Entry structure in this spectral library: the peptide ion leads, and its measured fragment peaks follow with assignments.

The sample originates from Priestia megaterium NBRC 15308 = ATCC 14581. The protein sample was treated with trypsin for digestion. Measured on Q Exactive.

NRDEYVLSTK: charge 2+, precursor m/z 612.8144
86.097 : 44 "imm L/I"
120.081 : 4
129.102 : 100 "y1-H2O"
130.086 : 72 "y1-NH3"
136.076 : 20 "imm Y"
147.113 : 69 "y1"
155.117 : 4
171.076 : 6
183.112 : 5
204.134 : 9
213.124 : 5
230.149 : 17 "y2-H2O"
248.160 : 27 "y2"
254.124 : 9 "b2-NH3"
271.151 : 5 "b2"
282.144 : 13
289.162 : 5
300.155 : 5
325.647 : 5
335.192 : 35 "y3"
356.070 : 8
357.066 : 9
358.068 : 9
367.197 : 10
386.178 : 8 "b3"
448.275 : 10 "y4"
487.225 : 4 "a4"
498.193 : 6 "b4-NH3"
515.220 : 32 "b4"
604.306 : 10 "parent-NH3 2+"
650.286 : 5 "a5"
678.283 : 51 "b5"
749.355 : 40 "a6"
760.323 : 4 "b6-NH3"
777.349 : 67 "b6"
862.435 : 19 "a7"
890.433 : 18 "b7"
949.478 : 6
959.450 : 8 "b8-H2O"
1224.620 : 14 "parent"
How sure: 0.99

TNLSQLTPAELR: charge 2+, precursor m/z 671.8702
101.071 : 10 "imm Q"
112.087 : 15 "imm R-NH3"
120.081 : 39
125.071 : 10
129.066 : 17
129.102 : 23
130.086 : 10
136.076 : 28
158.092 : 14 "y1-NH3"
173.128 : 22
175.119 : 59 "y1"
183.113 : 10
183.149 : 17
193.097 : 28
195.076 : 14
199.071 : 12 "b2-NH3"
200.139 : 13
201.124 : 13
211.144 : 10
212.103 : 12
216.098 : 100 "b2"
220.144 : 13
221.091 : 10
266.148 : 49
270.108 : 24
288.202 : 27 "y2"
289.132 : 11
291.135 : 13
295.144 : 18
308.159 : 46
325.187 : 25
360.165 : 10
366.182 : 30
390.208 : 52
585.332 : 35 "y5"
686.382 : 22 "y6"
799.467 : 17 "y7"
806.344 : 11
953.407 : 19
954.414 : 25
How sure: 0.99

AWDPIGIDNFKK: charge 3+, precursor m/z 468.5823
99.056 : 27
120.081 : 13 "imm F"
129.102 : 37 "y1-H2O"
130.065 : 49
130.086 : 12 "y1-NH3"
132.081 : 42
143.118 : 8
147.113 : 15 "y1"
159.091 : 40 "imm W"
169.076 : 11
170.060 : 22
173.128 : 100
175.119 : 12
183.149 : 35
185.092 : 12
187.086 : 65
196.060 : 9
201.123 : 10
207.112 : 8
211.144 : 6
213.086 : 12
214.097 : 18
230.077 : 7
230.128 : 34 "a2"
232.140 : 39
235.107 : 13
258.123 : 18 "b2"
258.145 : 7
275.207 : 6 "y2"
285.086 : 13
302.113 : 7
348.191 : 14
389.239 : 7
536.319 : 8 "y4"
547.253 : 6
564.219 : 17
651.344 : 7 "y5"
736.425 : 9
750.297 : 8
821.451 : 30 "y7"
How sure: 0.98

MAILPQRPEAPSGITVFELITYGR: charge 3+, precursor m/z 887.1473
183.149 : 8 "int. LP-CO"
203.085 : 41 "b2"
211.144 : 5 "int. LP"
215.114 : 4 "y2-NH3"
219.148 : 7 "int. VF-CO"
232.140 : 15 "y2"
247.144 : 5 "int. VF"
271.147 : 7
277.117 : 5 "int. FE"
316.169 : 47 "b3"
369.201 : 4
378.177 : 4 "y3-NH3"
382.219 : 8 "int. PQR"
390.202 : 5 "int. FEL"
395.203 : 7 "y3"
466.251 : 56
496.250 : 18 "y4"
558.794 : 6
579.335 : 11
608.320 : 6
609.334 : 16 "y5"
679.352 : 4 "int. PQRPEA"
722.420 : 20 "y6"
851.466 : 14 "y7"
920.459 : 7
998.530 : 36 "y8"
1005.543 : 5
1033.539 : 6
1036.553 : 6 "b9"
1097.595 : 10 "y9"
1117.575 : 6
1198.647 : 14 "y10"
1509.767 : 4
1552.846 : 7 "y14"
1623.866 : 4 "y15"
1849.977 : 11 "y17"
2213.166 : 13 "y20-H2O"
2231.176 : 100 "y20"
2343.264 : 11
2457.344 : 8 "y22"
How sure: 0.99